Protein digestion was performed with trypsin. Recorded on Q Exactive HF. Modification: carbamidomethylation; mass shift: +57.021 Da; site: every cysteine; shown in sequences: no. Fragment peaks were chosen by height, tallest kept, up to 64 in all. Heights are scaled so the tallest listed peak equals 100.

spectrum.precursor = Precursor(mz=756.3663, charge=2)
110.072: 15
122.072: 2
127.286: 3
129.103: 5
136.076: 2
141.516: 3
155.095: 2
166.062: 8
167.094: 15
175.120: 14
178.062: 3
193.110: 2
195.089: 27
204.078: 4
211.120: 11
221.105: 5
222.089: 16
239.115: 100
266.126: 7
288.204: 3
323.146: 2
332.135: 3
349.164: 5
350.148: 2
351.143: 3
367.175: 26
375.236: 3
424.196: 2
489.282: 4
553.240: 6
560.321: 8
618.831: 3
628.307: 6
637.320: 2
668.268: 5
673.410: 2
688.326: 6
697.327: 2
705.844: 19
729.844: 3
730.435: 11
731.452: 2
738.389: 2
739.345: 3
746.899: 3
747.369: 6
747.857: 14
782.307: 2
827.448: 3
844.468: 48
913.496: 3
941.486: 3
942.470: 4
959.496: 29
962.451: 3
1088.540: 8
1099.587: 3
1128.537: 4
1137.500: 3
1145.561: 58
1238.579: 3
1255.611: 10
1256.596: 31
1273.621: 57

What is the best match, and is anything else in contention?
THQGEN(deam)NGLANSIR
Estimated confidence: 99%
Other candidates: nothing close

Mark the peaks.
m/z 110.07: H immonium
m/z 175.12: y1
m/z 211.12: a2
m/z 221.11: b2-H2O
m/z 239.12: b2
m/z 266.13: HQ internal
m/z 288.20: y2
m/z 323.15: HQG internal
m/z 349.16: b3-H2O
m/z 350.15: b3-NH3
m/z 367.18: b3
m/z 375.24: y3
m/z 424.20: b4
m/z 489.28: y4
m/z 553.24: b5
m/z 560.32: y5
m/z 628.31: y12-H2O++
m/z 637.32: y12++
m/z 668.27: b6
m/z 673.41: y6
m/z 697.33: y13-NH3++
m/z 705.84: y13++
m/z 747.37: precursor-H2O++
m/z 747.86: precursor-NH3++
m/z 782.31: b7
m/z 827.45: y8-NH3
m/z 844.47: y8
m/z 941.49: y9-H2O
m/z 942.47: y9-NH3
m/z 959.50: y9
m/z 1088.54: y10
m/z 1128.54: y11-NH3
m/z 1137.50: b11
m/z 1145.56: y11
m/z 1255.61: y12-H2O
m/z 1256.60: y12-NH3
m/z 1273.62: y12

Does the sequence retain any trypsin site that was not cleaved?
No.

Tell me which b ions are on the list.
b2, b3, b4, b5, b6, b7 and b11.

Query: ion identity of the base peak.
What appears at m/z 239.115 is b2, namely the first 2 residues (TH), charge 1+.

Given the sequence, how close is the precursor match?
With a calculated m/z of 756.3635, the error comes to +3.7 ppm.